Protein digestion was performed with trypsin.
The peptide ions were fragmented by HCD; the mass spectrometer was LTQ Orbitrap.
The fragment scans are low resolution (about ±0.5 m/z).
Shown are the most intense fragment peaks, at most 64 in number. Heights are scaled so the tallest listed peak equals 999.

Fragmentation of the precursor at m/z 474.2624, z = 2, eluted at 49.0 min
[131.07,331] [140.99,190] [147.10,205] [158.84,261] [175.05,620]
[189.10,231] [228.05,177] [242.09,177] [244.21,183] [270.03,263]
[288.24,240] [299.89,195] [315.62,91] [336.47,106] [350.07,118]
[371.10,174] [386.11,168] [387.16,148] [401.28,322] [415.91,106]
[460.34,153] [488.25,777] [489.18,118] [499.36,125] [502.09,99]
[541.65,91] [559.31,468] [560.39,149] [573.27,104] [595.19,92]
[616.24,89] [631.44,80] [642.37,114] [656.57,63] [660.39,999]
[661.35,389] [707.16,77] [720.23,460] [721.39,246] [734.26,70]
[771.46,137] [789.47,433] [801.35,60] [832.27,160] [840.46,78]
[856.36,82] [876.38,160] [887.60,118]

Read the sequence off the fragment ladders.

Precursor: m/z 474.2624; charge: 2+; neutral mass: 946.510 Da.

Take water plus a proton (19.018) as the start and read the y series from the C-terminus:
y1 175.05: +156.03 = R
y3 401.28: +226.23 = a gap that fits E + P, or L/I + L/I (order open)
y4 488.25: +86.97 = S
y5 559.31: +71.06 = A
y6 660.39: +101.08 = T
y7 789.47: +129.08 = E
y8 876.38: +86.91 = S
Remainder from the last y ion to MH+: 71.14 = A

In the b series, reading runs from the N-terminus and begins at a proton (1.007):
b2 158.84: +157.83 = a gap that fits A + S, or G + T (order open)
b 460.34: +301.50 = a gap that fits D + W (order open)

Sequence with mass gaps: ASETAS{226.23}R.

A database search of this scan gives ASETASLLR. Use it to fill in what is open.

226.23: LL, 226.168 by calculation
The peptide's calculated mass is 946.508 Da.

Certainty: 99%
Peak annotations:
* 175.05 = y1+
* 401.28 = y3+
* 488.25 = y4+
* 559.31 = y5+
* 660.39 = y6+
* 789.47 = y7+
* 876.38 = y8+
* 158.84 = b2+
* 460.34 = b5+
* 771.46 = y7-H2O+
* 140.99 = b2-H2O+
* 371.10 = b4-H2O+
* 131.07 = a2+
* 270.03 = b3-H2O+ or y2-H2O+
* 288.24 = y2+ or b3+
* 642.37 = b7-H2O+ or y6-H2O+
* 489.18 = y4+ isotope
* 560.39 = y5+ isotope
* 661.35 = y6+ isotope